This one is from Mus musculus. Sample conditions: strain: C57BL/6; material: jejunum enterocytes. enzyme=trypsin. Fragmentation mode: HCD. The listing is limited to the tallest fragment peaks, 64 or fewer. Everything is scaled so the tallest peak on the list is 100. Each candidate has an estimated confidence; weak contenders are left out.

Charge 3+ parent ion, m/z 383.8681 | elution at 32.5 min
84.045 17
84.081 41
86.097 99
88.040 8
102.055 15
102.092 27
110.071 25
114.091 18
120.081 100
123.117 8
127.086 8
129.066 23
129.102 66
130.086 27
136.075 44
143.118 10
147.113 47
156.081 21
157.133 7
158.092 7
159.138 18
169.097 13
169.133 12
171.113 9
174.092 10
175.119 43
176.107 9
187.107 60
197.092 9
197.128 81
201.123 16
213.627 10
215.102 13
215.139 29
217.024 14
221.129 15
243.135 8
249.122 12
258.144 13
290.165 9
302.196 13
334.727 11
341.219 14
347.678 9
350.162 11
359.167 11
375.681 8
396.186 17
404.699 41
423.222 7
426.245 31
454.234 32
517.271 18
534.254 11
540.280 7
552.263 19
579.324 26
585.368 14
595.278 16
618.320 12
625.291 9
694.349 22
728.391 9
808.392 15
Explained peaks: {"y1 +K": 147.113, "y4 +FRE": 579.324, "y4++": 290.165, "y5 +D": 694.349, "y5++": 347.678, "y6 +N": 808.392, "y6++": 404.699, "y7++ +V": 454.234, "b2 +EI": 243.135, "y1-H2O": 129.102, "y1-NH3": 130.086, "y2-H2O": 258.144, "y6-NH3++": 396.186, "a1": 102.055, "a2": 215.139, "imm E-H2O": 84.045, "imm K-NH3": 84.081, "imm L/I": 86.097, "imm D": 88.040, "imm F": 120.081}
ID: EIVNDFREK
Chance of being right: 98%
Formula: C50H80N14O17
Precursor error: -0.1 ppm
Intensity explained: 46%
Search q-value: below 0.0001
From protein: Interferon-induced helicase C domain-containing protein 1 (Ifih1, Q8R5F7)
Location: 844-852
Species: Mus musculus
Order taken from the database: E1-I2, F6-E8